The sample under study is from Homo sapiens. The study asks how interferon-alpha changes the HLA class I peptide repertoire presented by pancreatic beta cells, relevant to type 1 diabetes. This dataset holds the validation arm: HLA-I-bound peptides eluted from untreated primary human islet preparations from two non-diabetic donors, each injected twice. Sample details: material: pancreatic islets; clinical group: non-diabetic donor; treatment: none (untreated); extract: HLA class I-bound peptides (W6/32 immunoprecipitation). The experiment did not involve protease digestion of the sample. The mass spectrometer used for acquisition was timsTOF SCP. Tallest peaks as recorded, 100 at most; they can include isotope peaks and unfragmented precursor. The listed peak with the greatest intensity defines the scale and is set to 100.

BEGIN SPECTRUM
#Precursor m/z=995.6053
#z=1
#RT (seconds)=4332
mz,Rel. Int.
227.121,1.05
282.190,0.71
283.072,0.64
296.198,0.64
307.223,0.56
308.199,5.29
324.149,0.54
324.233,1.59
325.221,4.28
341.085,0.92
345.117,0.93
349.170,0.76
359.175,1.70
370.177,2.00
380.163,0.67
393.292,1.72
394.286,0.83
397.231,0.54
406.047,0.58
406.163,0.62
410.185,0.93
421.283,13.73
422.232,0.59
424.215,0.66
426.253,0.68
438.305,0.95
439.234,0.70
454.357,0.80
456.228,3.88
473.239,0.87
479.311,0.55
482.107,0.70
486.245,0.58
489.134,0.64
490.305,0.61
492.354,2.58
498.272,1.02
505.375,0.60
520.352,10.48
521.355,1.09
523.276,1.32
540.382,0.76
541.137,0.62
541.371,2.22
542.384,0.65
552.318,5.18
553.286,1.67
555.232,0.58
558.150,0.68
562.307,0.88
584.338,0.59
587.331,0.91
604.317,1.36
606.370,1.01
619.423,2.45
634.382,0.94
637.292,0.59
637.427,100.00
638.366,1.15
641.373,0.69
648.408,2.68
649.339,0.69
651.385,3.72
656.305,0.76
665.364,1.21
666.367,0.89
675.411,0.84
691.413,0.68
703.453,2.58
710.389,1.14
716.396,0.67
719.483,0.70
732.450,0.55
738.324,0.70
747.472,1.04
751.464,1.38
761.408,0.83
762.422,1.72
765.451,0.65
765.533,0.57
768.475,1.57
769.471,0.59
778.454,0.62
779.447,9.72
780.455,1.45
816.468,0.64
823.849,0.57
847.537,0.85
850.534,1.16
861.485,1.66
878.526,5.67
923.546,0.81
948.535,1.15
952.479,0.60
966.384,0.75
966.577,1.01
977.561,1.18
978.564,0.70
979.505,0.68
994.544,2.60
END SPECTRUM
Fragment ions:
y5: 540.382
y6 +P: 637.427
y7 +M: 768.475
b3 +NLM: 359.175
b4 +P: 456.228
b5 +P: 553.286
b7 +LL: 779.447
b8 +V: 878.526
b6-NH3: 649.339
b7-NH3: 762.422
b8-NH3: 861.485
a7: 751.464
a8: 850.534
int. PPL: 308.199
int. PLL: 324.233
int. PPLL: 421.283
int. LMPP: 439.234
int. PPLLV: 520.352
int. PPLLV isotope: 521.355
y7 isotope: 769.471
b7 isotope: 780.455
Proposed sequence: NLMPPLLVV (prob. 0.99)
Precursor mass error: +9.5 ppm; Matched intensity: 66%; Backbone bonds with an ion: 6 of 8; Source protein: Vacuolar protein sorting-associated protein 11 homolog (VPS11, Q9H270); Position in protein: 749-757; Species: Homo sapiens; Stretches of unproven order: N1-L2